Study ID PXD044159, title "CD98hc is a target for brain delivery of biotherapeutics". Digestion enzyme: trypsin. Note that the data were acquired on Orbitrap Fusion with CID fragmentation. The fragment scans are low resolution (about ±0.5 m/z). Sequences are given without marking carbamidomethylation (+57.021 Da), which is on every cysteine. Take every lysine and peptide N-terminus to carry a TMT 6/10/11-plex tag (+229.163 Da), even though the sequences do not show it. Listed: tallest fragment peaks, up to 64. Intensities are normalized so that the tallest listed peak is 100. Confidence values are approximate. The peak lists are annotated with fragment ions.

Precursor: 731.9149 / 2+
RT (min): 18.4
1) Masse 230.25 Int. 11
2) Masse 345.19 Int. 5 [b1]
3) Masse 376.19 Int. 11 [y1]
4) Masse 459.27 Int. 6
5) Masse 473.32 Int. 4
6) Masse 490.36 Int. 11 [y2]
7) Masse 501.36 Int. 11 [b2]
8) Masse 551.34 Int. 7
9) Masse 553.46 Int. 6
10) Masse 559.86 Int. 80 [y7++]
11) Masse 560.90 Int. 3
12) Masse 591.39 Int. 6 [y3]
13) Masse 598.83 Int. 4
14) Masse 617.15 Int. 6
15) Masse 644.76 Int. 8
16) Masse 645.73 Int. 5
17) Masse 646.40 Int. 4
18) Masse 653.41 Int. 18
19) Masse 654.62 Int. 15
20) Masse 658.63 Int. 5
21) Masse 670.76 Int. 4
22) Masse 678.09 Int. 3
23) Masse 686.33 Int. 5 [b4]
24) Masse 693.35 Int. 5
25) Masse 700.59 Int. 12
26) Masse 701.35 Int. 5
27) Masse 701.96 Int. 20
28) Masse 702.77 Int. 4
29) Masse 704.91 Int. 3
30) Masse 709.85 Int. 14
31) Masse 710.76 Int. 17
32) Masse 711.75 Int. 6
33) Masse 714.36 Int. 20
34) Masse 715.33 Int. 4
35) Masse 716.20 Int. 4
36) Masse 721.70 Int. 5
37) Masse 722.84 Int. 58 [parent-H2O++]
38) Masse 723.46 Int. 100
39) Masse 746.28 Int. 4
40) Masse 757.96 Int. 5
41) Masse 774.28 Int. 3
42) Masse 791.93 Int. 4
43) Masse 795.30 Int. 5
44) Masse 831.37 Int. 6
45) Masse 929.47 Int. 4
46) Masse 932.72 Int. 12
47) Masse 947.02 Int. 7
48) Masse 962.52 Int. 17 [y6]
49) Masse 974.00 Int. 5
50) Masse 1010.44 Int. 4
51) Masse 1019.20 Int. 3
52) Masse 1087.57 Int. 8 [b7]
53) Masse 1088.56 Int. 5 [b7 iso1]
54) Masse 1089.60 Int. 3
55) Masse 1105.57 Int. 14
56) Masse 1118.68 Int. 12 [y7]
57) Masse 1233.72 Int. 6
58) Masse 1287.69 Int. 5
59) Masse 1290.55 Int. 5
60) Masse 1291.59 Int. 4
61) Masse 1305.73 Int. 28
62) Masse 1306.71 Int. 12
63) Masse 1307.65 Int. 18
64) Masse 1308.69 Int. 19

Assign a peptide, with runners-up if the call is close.
DRGQWTNK [95%]

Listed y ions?
y1, y2, y3, y6 and y7.